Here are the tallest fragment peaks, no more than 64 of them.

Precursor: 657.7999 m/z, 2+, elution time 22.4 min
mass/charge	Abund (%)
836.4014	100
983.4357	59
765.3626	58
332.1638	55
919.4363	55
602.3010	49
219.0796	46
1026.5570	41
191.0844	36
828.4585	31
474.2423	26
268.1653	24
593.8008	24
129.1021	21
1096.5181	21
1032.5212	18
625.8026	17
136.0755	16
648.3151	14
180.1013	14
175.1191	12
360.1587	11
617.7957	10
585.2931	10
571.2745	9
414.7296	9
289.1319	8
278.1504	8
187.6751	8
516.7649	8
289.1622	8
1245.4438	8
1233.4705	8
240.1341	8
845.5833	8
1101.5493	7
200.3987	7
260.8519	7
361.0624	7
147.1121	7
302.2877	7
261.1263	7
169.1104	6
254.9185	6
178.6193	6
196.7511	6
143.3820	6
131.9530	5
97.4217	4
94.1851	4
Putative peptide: M[+15.9949]ALM[+15.9949]AYQNANR [very high, 99%]
Mods: oxidation on M1 and oxidation on M4 | Formula: C53H87N17O18S2 | Precursor error: -0.3 ppm | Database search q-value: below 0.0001
Ions assigned:
836.40	y7
983.44	y8
765.36	y6
332.16	b3
919.44	y8-CH4SO
602.30	y5
219.08	b2
191.08	a2
474.24	y4
268.17	b3-CH4SO
1096.52	y9
1032.52	y9-CH4SO
625.80	precursor-CH4SO^2+
136.08	imm(Y)
175.12	y1
289.16	y2
261.13	int(LM[+15.9949])

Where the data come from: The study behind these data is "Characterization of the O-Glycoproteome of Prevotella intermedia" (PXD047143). The sample derives from Prevotella intermedia ATCC 25611 = DSM 20706. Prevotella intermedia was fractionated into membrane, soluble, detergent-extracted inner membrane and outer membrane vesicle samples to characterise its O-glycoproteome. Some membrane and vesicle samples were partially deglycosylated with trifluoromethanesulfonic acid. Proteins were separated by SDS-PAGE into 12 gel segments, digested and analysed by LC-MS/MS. The sample: strain: ATCC 25611. Digestion protease: trypsin. The instrument was Orbitrap Fusion Lumos.